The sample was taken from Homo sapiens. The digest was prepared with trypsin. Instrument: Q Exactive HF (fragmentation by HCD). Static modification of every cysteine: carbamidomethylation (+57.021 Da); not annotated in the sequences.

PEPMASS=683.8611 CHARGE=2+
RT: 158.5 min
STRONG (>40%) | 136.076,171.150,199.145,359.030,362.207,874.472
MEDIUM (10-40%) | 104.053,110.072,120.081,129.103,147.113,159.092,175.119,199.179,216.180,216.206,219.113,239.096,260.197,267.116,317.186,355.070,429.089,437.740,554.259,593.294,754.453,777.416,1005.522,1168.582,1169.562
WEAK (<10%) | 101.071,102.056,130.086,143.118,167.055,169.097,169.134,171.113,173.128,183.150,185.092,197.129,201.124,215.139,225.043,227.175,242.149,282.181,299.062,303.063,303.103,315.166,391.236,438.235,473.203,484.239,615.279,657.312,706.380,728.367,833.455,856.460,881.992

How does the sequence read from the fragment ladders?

With a charge of 2+, the precursor at m/z 683.8611 amounts to 1365.708 Da as a neutral molecule.

Beginning at water plus a proton (19.018), read the y ions from the C-terminus:
y1 147.113: +128.095 = K
y2 260.197: +113.084 = L/I
y3 391.236: +131.039 = M
y5 593.294: +202.058 = a gap that may be A + M, or D + S (this step gives no order)
y6 706.380: +113.086 = L/I
y7 777.416: +71.036 = A
y8 874.472: +97.056 = P
y9 1005.522: +131.050 = M
y10 1168.582: +163.060 = Y
Delta (MH+ - last y): 198.13 = possibly V + V

The b ladder begins at 1.007 (a proton) and is read from the N-terminus:
b2 199.145: +198.138 = possibly V + V
b3 362.207: +163.062 = Y

These singly charged ions give only part of the sequence: <gap 198.138>YMPAL<gap 202.058>MLK. L = Leu or Ile.

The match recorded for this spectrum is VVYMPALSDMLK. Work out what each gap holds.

VV accounts for the 198.138 gap (calc. 198.137).
SD accounts for the 202.058 gap (calc. 202.059).
Whole peptide: calculated 1365.704 Da, measured 1365.708.

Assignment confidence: confident
Peak labels: 147.113 [y1], 260.197 [y2], 391.236 [y3], 593.294 [y5], 706.380 [y6], 777.416 [y7], 874.472 [y8], 437.740 [y8++], 1005.522 [y9], 1168.582 [y10], 199.145 [b2], 362.207 [b3], 129.103 [y1-H2O], 130.086 [y1-NH3], 856.460 [y8-H2O], 171.150 [a2], 169.097 [internal PA], 173.128 [internal LS-CO], 201.124 [internal LS], 282.181 [internal PAL], 484.239 [internal PALSD], 615.279 [internal PALSDM], 104.053 [imm(M)], 136.076 [imm(Y)]